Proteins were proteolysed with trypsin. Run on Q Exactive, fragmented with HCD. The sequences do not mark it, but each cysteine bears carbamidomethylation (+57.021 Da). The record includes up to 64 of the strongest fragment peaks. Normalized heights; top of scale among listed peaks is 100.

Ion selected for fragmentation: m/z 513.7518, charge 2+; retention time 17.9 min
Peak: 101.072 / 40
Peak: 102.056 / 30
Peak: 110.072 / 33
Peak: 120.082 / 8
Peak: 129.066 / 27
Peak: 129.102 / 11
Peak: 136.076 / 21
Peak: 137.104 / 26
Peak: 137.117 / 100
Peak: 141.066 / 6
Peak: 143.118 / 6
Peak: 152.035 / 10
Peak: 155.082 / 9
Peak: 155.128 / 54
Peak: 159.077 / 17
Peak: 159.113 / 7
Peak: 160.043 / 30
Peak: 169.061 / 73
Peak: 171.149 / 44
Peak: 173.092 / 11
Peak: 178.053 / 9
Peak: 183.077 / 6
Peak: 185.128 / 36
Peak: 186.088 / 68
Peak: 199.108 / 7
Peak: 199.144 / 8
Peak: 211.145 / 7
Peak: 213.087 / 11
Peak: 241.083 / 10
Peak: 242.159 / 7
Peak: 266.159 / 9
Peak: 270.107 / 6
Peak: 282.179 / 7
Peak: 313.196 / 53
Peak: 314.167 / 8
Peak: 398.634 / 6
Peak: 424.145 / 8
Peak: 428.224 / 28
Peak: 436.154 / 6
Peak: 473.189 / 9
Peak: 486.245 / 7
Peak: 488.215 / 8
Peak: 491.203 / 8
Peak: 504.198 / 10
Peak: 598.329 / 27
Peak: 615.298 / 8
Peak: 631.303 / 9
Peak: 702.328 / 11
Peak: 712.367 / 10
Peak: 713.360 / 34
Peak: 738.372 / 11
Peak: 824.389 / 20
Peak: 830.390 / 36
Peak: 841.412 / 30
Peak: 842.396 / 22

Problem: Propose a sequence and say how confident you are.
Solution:
#1 GQENGLDGTK[+8.0142]	0.99

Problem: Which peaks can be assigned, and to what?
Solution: y1 155.128 | y3 313.196 | y4 428.224 | y6 598.329 | y7 712.367 | y8 841.412 | b2 186.088 | y1-H2O 137.117 | y8-NH3 824.389 | b2-NH3 169.061 | immonium Q 101.072 | immonium E 102.056

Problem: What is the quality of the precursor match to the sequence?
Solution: The error is +2.1 ppm, given a calculated m/z of 513.7507.